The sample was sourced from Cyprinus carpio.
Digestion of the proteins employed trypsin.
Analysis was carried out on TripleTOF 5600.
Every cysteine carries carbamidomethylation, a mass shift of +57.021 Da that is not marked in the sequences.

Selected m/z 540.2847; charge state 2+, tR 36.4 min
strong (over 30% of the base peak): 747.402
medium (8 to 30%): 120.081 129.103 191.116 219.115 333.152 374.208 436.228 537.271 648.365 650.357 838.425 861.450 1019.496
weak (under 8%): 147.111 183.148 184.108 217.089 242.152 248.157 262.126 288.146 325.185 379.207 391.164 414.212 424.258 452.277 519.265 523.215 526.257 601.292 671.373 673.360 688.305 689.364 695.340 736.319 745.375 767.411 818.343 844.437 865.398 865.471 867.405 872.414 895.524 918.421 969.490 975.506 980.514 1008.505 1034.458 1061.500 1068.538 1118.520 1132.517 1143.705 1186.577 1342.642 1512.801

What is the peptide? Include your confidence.
#1 AFNPITGMTK (0.99)

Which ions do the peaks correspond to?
[(747.402, "y7"), (861.450, "y8"), (120.081, "imm F"), (191.116, "a2"), (537.271, "y5"), (219.115, "b2"), (436.228, "y4"), (374.208, "y7(2+)"), (129.103, "y1-H2O"), (333.152, "b3"), (650.357, "y6"), (325.185, "int. NPI"), (519.265, "y5-H2O"), (147.111, "y1"), (844.437, "y8-NH3"), (248.157, "y2"), (526.257, "b5-NH3"), (379.207, "y3"), (391.164, "int. TGMT"), (1008.505, "y9")]

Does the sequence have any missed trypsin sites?
None present.

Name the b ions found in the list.
b2 and b3.